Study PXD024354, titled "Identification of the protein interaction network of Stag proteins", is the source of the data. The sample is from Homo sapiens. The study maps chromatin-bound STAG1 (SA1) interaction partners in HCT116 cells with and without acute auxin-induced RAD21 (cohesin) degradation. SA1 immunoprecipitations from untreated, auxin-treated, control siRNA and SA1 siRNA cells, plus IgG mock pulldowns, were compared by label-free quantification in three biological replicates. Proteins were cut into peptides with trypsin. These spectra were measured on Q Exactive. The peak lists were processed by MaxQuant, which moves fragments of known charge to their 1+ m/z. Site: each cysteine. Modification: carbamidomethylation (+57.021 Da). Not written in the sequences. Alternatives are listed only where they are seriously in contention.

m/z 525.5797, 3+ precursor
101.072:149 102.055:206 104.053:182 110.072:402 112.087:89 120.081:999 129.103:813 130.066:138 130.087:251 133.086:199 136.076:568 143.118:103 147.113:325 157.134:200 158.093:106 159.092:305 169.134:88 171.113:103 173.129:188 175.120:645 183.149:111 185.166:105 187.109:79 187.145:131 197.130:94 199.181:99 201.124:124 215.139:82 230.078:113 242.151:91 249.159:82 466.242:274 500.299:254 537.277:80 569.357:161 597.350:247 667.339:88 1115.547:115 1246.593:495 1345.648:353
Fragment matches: 175.120 y1 +R; 466.242 y4 +GFS; 537.277 y5 +A; 1115.547 y10; 1246.593 y11 +M; 1345.648 y12 +V; 230.078 b2 +ND; 158.093 y1-17; 104.053 imm M; 112.087 imm R-17; 120.081 imm F
Suggested sequence: NDVMNLLESAGFSR + a sodium ion in place of a proton (+21.982 Da) (site open)
P(correct): 0.40
Measured neutral mass: 1573.717 Da